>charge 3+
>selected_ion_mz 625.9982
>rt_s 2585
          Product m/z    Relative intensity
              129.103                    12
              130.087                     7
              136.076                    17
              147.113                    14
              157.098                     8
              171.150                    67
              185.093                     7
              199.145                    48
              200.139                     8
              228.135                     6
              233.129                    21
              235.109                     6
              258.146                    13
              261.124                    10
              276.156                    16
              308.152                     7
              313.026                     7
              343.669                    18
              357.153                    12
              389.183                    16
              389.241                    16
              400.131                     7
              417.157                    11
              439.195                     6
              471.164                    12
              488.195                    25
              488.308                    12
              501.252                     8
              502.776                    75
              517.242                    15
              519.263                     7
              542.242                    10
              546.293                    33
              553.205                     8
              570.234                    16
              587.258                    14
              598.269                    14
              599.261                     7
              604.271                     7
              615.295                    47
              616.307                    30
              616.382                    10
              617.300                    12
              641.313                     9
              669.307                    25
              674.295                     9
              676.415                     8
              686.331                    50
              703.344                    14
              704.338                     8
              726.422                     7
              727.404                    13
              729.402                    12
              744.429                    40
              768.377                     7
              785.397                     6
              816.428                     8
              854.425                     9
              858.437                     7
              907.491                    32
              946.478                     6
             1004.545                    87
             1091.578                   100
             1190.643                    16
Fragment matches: 1091.578 [y9] | 1004.545 [y8] | 502.776 [y8++] | 171.150 [a2] | 686.331 [b7] | 199.145 [b2] | 615.295 [b6] | 744.429 [y6] | 546.293 [y9++] | 907.491 [y7] | 616.307 [int PYQQV] | 669.307 [b7-NH3] | 233.129 [int PY-CO] | 136.076 [imm. Y] | 389.183 [int PYQ] | 1190.643 [y10] | 276.156 [y2] | 389.241 [y3] | 517.242 [int PYQQ] | 147.113 [y1] | 598.269 [b6-NH3] | 258.146 [y2-H2O] | 727.404 [y6-NH3] | 488.308 [y4] | 357.153 [int GNNA] | 129.103 [y1-H2O] | 417.157 [int MGNN] | 261.124 [int PY] | 854.425 [b9-H2O] | 200.139 [int QV-CO] | 501.252 [b5] | 157.098 [int SP-CO] | 768.377 [b8-NH3] | 185.093 [int SP] | 726.422 [y6-H2O] | 130.087 [y1-NH3] | 785.397 [b8] | 228.135 [int QV]
ID: VVMGNNAVSPYQQVIEK [very strong, 99%]
Modifications: none | Molecular formula: C82H134N22O26S | Monoisotopic mass: 1874.9560 Da | From protein: Eukaryotic translation initiation factor 3 subunit E (EIF3E, P60228) | Location: 391-407 | Species: Homo sapiens | Residues whose order the peaks leave open: M3-N5

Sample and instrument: Source organism: Homo sapiens. Frag. method: HCD.